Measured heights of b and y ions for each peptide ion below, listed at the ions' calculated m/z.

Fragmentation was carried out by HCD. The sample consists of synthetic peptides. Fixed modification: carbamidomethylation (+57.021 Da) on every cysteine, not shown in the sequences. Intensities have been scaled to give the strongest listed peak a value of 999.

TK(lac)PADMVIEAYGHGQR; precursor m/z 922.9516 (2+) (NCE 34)
175.12 138 y1
302.17 318 b2
303.18 62 y2
360.20 51 y3
497.26 58 y4
554.28 150 y5
630.81 28 y11++
688.32 38 y12++
717.34 183 y6
723.84 29 y13++
771.87 29 b14++
772.37 217 y14++
788.38 319 y7
815.40 38 b7
917.42 409 y8
1030.51 689 y9
1129.57 293 y10
1260.62 375 y11
1375.64 225 y12
1446.68 78 y13
1543.73 999 y14

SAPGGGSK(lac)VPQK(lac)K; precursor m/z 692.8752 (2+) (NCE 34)
147.11 54 y1
159.08 30 b2
256.13 10 b3
313.15 9 b4
347.23 196 y2
475.29 30 y3
565.31 6 y10++
572.34 999 y4
613.84 788 y11++
649.36 15 y12++
671.41 126 y5
714.34 6 b8
813.41 21 b9
871.52 56 y6
958.56 36 y7
1015.58 60 y8
1072.60 113 y9
1129.62 240 y10
1226.67 65 y11

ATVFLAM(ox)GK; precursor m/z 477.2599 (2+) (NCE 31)
147.11 964 y1
173.09 936 b2
204.13 78 y2
272.16 424 b3
341.68 47 y6++
351.17 210 y3
419.23 293 b4
422.21 508 y4
532.31 29 b5
535.29 514 y5
603.35 32 b6
682.36 999 y6
750.39 10 b7
781.43 465 y7
807.41 15 b8

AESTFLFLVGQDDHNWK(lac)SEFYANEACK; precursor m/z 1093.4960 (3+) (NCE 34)
147.11 650 y1
201.09 999 b2
288.12 471 b3
346.66 715 y6++
649.32 294 b6

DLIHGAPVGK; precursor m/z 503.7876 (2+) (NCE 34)
147.11 508 y1
204.13 592 y2
229.12 409 b2
303.20 53 y3
304.16 23 b6++
333.19 999 y7++
342.20 21 b3
352.69 55 b7++
389.73 201 y8++
400.26 566 y4
446.27 36 y9++
471.29 145 y5
479.26 146 b4
528.31 719 y6
536.28 153 b5
607.32 609 b6
665.37 705 y7
704.37 60 b7
778.46 134 y8
803.44 114 b8
860.46 64 b9

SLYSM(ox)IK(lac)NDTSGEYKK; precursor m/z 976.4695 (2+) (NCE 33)
147.11 292 y1
201.12 532 b2
275.21 168 y2
364.19 234 b3
438.27 362 y3
711.37 217 y6
794.88 183 y13++
812.41 442 y7
927.44 243 y8
1041.48 999 y9
1241.60 963 y10
1354.68 495 y11
1588.75 434 y13